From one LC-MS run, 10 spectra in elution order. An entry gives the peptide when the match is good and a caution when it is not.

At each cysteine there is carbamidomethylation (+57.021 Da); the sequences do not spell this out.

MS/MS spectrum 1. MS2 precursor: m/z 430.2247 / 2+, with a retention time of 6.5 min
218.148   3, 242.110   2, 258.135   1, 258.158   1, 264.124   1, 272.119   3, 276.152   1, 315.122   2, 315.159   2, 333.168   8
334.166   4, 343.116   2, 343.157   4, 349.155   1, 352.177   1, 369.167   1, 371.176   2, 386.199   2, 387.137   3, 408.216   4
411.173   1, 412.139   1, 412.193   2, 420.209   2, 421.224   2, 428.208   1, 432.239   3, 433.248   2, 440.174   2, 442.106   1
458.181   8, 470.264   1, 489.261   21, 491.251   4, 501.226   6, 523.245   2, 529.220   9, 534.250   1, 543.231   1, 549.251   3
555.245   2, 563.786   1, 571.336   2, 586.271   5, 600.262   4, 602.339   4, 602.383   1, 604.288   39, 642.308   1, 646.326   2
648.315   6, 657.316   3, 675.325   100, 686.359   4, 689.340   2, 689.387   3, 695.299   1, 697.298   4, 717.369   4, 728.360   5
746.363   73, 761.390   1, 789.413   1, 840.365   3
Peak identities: y2 = 218.148, y3-H2O = 315.159, y3 = 333.168, internal ADGV = 343.157, precursor-H2O²⁺ = 421.224, b5 = 428.208, y4 = 432.239, y5 = 489.261, y6-H2O = 586.271, y6 = 604.288, b7 = 642.308, y7-H2O = 657.316, y7 = 675.325, y8-H2O = 728.360, y8 = 746.363
Rank 1: LAADGVDAK - 99%
Theoretical neutral mass: 858.4447 Da
Precursor mass error: -11.4 ppm
Order not fixed by the main ion series: A8-K9

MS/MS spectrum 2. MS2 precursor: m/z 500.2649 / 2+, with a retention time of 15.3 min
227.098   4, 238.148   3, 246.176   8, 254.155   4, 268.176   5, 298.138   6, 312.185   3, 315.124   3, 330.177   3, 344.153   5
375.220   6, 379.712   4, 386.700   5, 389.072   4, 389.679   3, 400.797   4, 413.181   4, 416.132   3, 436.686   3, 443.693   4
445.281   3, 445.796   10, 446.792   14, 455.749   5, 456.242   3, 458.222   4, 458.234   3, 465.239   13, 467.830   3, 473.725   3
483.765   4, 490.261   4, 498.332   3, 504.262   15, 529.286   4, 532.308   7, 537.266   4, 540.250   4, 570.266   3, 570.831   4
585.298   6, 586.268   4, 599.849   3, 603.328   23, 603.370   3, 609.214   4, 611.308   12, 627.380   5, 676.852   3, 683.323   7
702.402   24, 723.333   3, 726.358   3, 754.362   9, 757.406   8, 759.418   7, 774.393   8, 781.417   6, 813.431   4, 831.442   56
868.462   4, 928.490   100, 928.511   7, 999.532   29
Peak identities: y2 = 246.176, b3 = 298.138, y3 = 375.220, y8-H2O²⁺ = 455.749, y8-NH3²⁺ = 456.242, y4 = 504.262, y5 = 603.328, internal PEVVEE = 683.323, y6 = 702.402, a7 = 726.358, b7 = 754.362, y7-H2O = 813.431, y7 = 831.442, y8 = 928.490, precursor = 999.532
Rank 1: APEVVEEVK - 99%
Theoretical neutral mass: 998.5284 Da
Precursor mass error: -13.2 ppm
Order not fixed by the main ion series: V8-K9

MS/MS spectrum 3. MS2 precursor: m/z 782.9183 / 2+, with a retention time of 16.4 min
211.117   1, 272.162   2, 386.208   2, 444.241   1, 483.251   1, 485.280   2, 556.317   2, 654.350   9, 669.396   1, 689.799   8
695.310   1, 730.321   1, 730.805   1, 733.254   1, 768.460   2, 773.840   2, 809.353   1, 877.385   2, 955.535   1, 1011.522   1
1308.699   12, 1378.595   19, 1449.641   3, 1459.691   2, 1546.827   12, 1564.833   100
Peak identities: y4 = 386.208, b4 = 483.251, y5 = 485.280, y6 = 556.317, y13²⁺ = 654.350, y7 = 669.396, y8 = 768.460, precursor = 1564.833
Rank 1: EKPQQGEVLAVGPGR - 90%
Theoretical neutral mass: 1563.8369 Da
Precursor mass error: -9.5 ppm
Order not fixed by the main ion series: E1-K2, P3-Q4, Q5-E7, G12-R15

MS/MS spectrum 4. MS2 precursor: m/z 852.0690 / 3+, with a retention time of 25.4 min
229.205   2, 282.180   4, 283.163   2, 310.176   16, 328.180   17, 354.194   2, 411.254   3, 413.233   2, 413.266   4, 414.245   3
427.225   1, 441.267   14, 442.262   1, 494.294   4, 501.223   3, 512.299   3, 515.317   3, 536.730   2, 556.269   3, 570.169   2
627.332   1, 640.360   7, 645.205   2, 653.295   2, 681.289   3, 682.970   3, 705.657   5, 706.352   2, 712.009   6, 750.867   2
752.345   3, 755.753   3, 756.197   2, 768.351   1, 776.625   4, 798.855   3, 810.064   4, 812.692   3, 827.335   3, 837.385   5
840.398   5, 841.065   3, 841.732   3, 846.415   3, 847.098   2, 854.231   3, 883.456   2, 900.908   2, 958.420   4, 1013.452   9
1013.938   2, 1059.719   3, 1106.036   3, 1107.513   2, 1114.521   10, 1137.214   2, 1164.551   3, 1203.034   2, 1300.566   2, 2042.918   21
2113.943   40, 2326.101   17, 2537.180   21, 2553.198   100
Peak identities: b3-H2O = 310.176, b3 = 328.180, internal LAQN = 427.225, b4 = 441.267, b5-H2O = 494.294, b5 = 512.299, b6 = 640.360, y6-NH3 = 706.352, precursor-NH3³⁺ = 846.415, b8 = 883.456, y16²⁺ = 900.908, y18-NH3²⁺ = 1013.452, y18 = 2042.918, y19 = 2113.943, y21 = 2326.101
Rank 1: EVVLAQNENDNNLHSGPDGFEKK - 90%
Theoretical neutral mass: 2553.2096 Da
Precursor mass error: -9.5 ppm
Order not fixed by the main ion series: E1-V2, N9-K23

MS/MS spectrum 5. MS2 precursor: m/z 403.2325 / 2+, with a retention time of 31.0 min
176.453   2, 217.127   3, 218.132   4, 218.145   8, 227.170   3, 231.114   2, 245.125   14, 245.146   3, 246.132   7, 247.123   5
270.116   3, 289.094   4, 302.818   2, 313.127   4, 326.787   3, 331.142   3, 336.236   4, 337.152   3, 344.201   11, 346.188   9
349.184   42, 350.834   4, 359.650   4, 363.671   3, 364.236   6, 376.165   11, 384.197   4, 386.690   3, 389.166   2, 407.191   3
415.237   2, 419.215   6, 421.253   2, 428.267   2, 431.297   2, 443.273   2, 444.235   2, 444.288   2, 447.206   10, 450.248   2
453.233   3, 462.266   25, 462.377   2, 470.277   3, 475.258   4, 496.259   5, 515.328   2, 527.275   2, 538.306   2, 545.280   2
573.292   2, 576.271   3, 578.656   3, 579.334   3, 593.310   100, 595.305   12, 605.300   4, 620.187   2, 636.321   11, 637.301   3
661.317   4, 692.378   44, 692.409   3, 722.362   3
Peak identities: y2 = 218.145, internal VM = 231.114, b3 = 344.201, y3 = 349.184, internal MLMA = 447.206, y4 = 462.266, y5 = 593.310, y6 = 692.378
Rank 1: LVMLMAK - 85%; else something unlisted - 15%
Theoretical neutral mass: 804.4602 Da
Precursor mass error: -12.0 ppm
Order not fixed by the main ion series: A6-K7

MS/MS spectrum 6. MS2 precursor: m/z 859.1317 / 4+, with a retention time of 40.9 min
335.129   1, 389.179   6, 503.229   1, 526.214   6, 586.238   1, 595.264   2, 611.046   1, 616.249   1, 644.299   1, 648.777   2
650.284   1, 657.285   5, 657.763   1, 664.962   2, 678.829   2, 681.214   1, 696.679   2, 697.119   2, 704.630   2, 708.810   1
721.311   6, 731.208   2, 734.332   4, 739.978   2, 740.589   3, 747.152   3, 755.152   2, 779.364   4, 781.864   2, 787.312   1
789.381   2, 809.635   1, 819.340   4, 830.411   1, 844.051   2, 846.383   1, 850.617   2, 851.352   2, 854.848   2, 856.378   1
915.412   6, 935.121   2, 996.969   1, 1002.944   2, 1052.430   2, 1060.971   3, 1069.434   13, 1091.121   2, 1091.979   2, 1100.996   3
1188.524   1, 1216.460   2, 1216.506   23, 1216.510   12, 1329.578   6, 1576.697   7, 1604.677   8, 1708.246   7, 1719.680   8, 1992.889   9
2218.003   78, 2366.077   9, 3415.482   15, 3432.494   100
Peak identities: internal PQY = 389.179, b9-H2O²⁺ = 526.214, b11²⁺ = 657.285, y19³⁺ = 664.962, b12²⁺ = 721.311, y15²⁺ = 779.364, b7 = 819.340, b14-NH3²⁺ = 851.352, y18²⁺ = 915.412, y20²⁺ = 1060.971, b9 = 1069.434, y21-NH3²⁺ = 1100.996, b10 = 1216.510, b13 = 1604.677, y19 = 1992.889, y21 = 2218.003
Rank 1: ASHLCSYSYFPQYNGTSDDGINANKPDGQAR - 60%; else something unlisted - 40%

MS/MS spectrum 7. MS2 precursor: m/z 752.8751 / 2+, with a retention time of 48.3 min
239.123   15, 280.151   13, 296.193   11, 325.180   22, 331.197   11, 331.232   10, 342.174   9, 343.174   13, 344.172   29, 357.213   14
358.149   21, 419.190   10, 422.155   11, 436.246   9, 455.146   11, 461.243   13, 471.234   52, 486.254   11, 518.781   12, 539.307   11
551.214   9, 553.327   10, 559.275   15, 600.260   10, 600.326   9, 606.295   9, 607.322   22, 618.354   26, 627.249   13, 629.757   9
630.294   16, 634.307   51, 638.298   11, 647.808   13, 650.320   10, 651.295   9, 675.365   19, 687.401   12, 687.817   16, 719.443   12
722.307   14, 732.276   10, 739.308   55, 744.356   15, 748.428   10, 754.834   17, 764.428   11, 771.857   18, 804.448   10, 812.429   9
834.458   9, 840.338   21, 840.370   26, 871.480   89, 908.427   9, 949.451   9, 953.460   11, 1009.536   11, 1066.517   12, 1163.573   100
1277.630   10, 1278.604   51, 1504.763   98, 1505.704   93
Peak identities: b3 = 342.174, y12-NH3²⁺ = 687.817, y6 = 739.308, precursor-NH3²⁺ = 744.356, b7-H2O = 748.428, y7 = 840.370, y8 = 953.460, y9 = 1066.517, y10 = 1163.573, y11 = 1277.630
Rank 1: INNPILTNTDMMK - 99%
Theoretical neutral mass: 1503.7425 Da
Precursor mass error: -4.6 ppm
Order not fixed by the main ion series: I1-N2, N8-K13

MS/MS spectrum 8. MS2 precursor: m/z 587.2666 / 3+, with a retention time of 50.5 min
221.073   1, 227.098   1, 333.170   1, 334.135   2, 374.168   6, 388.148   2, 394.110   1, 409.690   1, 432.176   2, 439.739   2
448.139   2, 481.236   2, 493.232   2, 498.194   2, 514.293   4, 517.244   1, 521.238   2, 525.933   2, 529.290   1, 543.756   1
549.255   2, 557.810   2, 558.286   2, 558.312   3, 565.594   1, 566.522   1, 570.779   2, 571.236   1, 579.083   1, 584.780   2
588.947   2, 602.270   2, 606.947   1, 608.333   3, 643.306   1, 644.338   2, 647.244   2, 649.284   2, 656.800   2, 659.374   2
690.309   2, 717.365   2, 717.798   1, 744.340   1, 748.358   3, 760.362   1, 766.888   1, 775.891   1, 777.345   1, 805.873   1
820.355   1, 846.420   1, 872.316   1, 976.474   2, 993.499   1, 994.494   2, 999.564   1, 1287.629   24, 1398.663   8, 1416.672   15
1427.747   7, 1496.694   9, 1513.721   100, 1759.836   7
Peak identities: y3 = 333.170, internal FEG = 334.135, internal PEF = 374.168, internal PEFF = 521.238, y9²⁺ = 570.779, y5 = 608.333, y12-H2O²⁺ = 748.358, y8-NH3 = 976.474, y8 = 993.499, y8 M+1 = 994.494, y10 = 1287.629, y11-H2O = 1398.663, y11 = 1416.672, y12-NH3 = 1496.694, y12 = 1513.721
Rank 1: DMPEFFQQEKFEGK - 90%
Theoretical neutral mass: 1758.7923 Da
Precursor mass error: -8.1 ppm
Order not fixed by the main ion series: D1-M2, Q7-E9, K10-F11, E12-K14

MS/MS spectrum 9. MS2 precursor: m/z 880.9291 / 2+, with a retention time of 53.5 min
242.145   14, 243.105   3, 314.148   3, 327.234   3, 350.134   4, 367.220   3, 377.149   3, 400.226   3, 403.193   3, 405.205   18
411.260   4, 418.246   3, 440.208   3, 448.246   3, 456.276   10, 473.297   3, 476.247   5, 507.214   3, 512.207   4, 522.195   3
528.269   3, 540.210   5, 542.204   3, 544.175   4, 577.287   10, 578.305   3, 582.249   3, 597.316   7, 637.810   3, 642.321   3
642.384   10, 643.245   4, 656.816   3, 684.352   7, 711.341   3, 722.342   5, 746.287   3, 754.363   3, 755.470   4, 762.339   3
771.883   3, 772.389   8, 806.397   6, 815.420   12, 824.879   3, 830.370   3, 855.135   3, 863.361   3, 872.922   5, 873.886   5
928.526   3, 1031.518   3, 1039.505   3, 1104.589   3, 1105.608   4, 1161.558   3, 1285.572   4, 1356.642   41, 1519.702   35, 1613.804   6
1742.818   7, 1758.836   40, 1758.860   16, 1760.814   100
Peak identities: b2 = 242.145, b3 = 405.205, y4 = 476.247, y5 = 577.287, b6 = 722.342, y9 = 1039.505, b11 = 1285.572, y12 = 1356.642, y13 = 1519.702
Rank 1: IQYPGYEGYITPTMK - 90%
Theoretical neutral mass: 1759.8491 Da
Precursor mass error: -3.1 ppm
Order not fixed by the main ion series: I1-Q2, P4-Y6, E7-I10, P12-K15

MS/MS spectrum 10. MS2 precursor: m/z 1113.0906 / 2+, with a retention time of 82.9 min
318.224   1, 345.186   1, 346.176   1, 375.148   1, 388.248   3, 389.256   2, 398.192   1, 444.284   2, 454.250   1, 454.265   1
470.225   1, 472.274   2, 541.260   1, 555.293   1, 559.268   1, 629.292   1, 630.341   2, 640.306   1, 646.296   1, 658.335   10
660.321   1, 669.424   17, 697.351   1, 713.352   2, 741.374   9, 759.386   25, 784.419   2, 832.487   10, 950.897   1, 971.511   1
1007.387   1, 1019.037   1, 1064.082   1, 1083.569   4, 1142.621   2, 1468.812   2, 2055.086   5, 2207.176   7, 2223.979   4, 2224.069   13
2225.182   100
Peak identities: internal STGE = 375.148, y4 = 388.248, b5-H2O = 454.265, b5 = 472.274, a7 = 630.341, b7 = 658.335, y7 = 669.424, b8-H2O = 741.374, b8 = 759.386, y14²⁺ = 784.419, y8 = 832.487, y18²⁺ = 971.511, y19-H2O²⁺ = 1019.037, b11 = 1083.569, y10 = 1142.621, y19 = 2055.086, precursor = 2225.182
Rank 1: VALSTGETPNIFYYPAIAGLK - 90%
Theoretical neutral mass: 2224.1780 Da
Precursor mass error: -5.1 ppm
Order not fixed by the main ion series: V1-A2, S4-T5, G6-E7, P9-I11, F12-Y13, P15-I17, A18-K21

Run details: enzyme=trypsin.